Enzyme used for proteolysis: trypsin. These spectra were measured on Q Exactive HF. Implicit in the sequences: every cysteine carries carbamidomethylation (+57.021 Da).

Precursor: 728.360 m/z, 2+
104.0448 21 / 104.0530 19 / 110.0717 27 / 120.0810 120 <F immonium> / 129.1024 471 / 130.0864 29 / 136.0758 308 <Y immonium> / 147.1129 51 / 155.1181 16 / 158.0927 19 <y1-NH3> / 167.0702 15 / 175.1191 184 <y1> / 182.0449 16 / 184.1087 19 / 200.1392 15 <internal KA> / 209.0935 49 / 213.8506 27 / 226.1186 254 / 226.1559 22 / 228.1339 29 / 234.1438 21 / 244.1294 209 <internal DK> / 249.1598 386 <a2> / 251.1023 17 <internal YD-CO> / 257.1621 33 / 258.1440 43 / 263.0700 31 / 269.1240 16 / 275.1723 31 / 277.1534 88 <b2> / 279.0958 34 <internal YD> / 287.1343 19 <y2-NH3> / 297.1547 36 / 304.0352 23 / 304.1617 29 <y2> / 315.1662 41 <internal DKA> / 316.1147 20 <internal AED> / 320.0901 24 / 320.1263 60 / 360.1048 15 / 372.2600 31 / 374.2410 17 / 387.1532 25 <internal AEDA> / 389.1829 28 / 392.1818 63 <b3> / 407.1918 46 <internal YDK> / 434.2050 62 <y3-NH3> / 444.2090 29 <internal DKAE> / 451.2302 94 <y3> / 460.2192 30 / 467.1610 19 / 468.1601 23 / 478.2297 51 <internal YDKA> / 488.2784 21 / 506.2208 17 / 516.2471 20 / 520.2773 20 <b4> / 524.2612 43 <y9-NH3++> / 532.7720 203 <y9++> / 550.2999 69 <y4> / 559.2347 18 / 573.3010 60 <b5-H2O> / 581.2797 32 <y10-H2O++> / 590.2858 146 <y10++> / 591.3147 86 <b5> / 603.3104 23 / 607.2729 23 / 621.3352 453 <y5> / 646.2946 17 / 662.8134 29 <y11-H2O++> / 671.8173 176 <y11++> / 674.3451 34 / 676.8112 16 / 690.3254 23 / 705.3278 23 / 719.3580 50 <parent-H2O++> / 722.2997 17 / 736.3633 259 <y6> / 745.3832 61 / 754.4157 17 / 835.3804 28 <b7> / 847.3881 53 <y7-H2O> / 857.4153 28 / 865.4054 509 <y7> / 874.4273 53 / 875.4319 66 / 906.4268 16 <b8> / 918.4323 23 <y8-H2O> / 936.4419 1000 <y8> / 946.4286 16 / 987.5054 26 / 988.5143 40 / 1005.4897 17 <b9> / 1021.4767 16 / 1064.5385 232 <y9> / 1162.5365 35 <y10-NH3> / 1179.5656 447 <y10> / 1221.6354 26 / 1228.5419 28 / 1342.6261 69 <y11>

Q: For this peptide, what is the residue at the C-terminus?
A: Residue: arginine (R).

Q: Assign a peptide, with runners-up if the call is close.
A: IYDKAEDAVFER, almost certain
Looks chimeric with: FGDM(+15.99)LEAADNVQK [z=2] - y1 147.1129, y2 275.1723, b3 320.1263, y3 374.2410, b4 467.1610, y5 603.3104, y6 674.3451, y7 745.3832, y8 874.4273, y9 987.5054